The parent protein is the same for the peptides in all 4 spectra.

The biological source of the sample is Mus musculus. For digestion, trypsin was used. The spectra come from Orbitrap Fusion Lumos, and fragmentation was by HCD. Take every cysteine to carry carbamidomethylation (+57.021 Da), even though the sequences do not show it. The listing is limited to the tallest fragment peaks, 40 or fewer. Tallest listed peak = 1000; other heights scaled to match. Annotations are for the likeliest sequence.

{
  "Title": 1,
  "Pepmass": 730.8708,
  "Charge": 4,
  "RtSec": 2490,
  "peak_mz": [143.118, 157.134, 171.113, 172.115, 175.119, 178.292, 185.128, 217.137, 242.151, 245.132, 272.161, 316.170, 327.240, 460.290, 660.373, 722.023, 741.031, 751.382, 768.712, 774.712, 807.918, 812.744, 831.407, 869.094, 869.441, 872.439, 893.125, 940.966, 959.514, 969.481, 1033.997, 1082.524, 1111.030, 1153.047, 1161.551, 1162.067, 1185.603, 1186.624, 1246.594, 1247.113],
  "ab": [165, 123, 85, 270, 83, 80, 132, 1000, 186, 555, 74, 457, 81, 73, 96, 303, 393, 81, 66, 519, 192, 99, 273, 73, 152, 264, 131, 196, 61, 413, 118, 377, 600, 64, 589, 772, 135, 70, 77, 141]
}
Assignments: y1 (175.12) | y4 (460.29) | y6 (660.37) | y9 (959.51) | y11 (1185.60) | y13++ (751.38) | y14++ (807.92) | y15++ (872.44) | y16++ (940.97) | y17++ (969.48) | y18++ (1034.00) | y19++ (1082.52) | y19+++ (722.02) | y20++ (1111.03) | y20+++ (741.03) | y21++ (1161.55) | y21+++ (774.71) | y23++ (1246.59) | y23+++ (831.41) | y24+++ (869.09) | b2 (245.13) | b3 (316.17) | y21-NH3++ (1153.05) | a2 (217.14) | LG-CO internal (143.12) | LA-CO internal (157.13) | LG internal (171.11) | LA internal (185.13) | ALG internal (242.15) | GIT internal (272.16)
Leading candidate: MLALGITGPEGHELCRPEAVEAEATLR [99%]

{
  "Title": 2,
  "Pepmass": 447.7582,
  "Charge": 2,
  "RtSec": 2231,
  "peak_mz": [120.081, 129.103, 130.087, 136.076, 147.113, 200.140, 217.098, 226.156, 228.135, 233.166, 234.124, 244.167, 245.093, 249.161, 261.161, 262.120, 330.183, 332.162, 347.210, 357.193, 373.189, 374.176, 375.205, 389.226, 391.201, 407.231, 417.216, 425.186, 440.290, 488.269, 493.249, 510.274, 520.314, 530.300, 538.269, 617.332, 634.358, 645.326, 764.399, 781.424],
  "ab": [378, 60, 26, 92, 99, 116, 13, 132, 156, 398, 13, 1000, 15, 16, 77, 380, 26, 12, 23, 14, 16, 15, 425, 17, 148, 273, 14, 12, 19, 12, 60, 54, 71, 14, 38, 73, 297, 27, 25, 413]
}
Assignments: y1 (147.11) | y2 (244.17) | y3 (407.23) | y4 (520.31) | y5 (634.36) | y6 (781.42) | b2 (261.16) | b3 (375.21) | y1-H2O (129.10) | y1-NH3 (130.09) | y2-H2O (226.16) | y5-NH3 (617.33) | y6-NH3 (764.40) | b3-H2O (357.19) | a2 (233.17) | a3 (347.21) | NL-CO internal (200.14) | NL internal (228.14) | FN-CO internal (234.12) | FN internal (262.12) | NLY internal (391.20) | FNLY internal (538.27) | immonium F (120.08) | immonium Y (136.08)
Leading candidate: IFNLYPK [99%]

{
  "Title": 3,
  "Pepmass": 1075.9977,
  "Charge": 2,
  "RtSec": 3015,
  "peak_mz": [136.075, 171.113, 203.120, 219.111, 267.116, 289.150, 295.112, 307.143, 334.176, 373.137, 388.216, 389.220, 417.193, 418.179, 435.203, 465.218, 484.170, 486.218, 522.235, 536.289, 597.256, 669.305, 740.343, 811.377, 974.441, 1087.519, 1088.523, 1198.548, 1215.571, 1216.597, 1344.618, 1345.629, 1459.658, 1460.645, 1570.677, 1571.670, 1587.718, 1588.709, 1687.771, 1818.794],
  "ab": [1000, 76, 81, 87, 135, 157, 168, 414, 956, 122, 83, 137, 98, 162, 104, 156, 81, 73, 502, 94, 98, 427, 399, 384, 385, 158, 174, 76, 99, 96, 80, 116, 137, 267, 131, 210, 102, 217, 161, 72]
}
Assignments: y2 (307.14) | y3 (435.20) | y4 (522.24) | y5 (669.31) | y6 (740.34) | y7 (811.38) | y8 (974.44) | y9 (1087.52) | y10 (1215.57) | y11 (1344.62) | y12 (1459.66) | y13 (1587.72) | b2 (171.11) | b3 (334.18) | b4 (465.22) | y3-H2O (417.19) | y3-NH3 (418.18) | y10-NH3 (1198.55) | y13-NH3 (1570.68) | AF internal (219.11) | YM-CO internal (267.12) | YM internal (295.11) | QDE internal (373.14) | DEQL internal (486.22) | immonium Y (136.08) | y9 isotope (1088.52) | y11 isotope (1345.63) | y13-NH3 isotope (1571.67)
Leading candidate: GLYMVQDEQLYAAFSQCK [99%]

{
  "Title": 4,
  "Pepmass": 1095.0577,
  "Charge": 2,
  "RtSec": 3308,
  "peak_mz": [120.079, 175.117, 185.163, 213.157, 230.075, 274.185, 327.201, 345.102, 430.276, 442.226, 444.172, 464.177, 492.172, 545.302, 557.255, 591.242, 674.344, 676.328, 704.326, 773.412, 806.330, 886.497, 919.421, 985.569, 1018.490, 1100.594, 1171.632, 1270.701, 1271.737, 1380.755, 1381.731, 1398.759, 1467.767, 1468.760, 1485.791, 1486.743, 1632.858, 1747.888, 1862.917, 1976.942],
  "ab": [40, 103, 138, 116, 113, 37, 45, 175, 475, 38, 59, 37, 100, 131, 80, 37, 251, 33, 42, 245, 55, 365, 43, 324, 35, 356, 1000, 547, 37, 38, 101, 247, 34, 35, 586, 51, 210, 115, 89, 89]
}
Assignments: y1 (175.12) | y2 (274.19) | y4 (430.28) | y5 (545.30) | y6 (674.34) | y7 (773.41) | y8 (886.50) | y9 (985.57) | y10 (1100.59) | y11 (1171.63) | y12 (1270.70) | y13 (1398.76) | y14 (1485.79) | y15 (1632.86) | y16 (1747.89) | y17 (1862.92) | y18 (1976.94) | b2 (213.16) | b3 (327.20) | b4 (442.23) | b5 (557.26) | b6 (704.33) | b8 (919.42) | b9 (1018.49) | y13-H2O (1380.76) | y13-NH3 (1381.73) | y14-H2O (1467.77) | y14-NH3 (1468.76) | a2 (185.16) | a6 (676.33) | ND internal (230.08) | NDD internal (345.10) | VNDD internal (444.17) | NDDF internal (492.17) | immonium F (120.08)
Leading candidate: IVNDDFSQVADVLVEDGVVR [99%]

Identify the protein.
Dihydropyrimidinase (Dpys, Q9EQF5).

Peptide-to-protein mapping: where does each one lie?
IVNDDFSQVADVLVEDGVVR (14-33), GLYMVQDEQLYAAFSQCK (166-183), MLALGITGPEGHELCRPEAVEAEATLR (206-232), IFNLYPK (385-391).

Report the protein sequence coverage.
Sequence coverage is 14% (72 of 519 residues).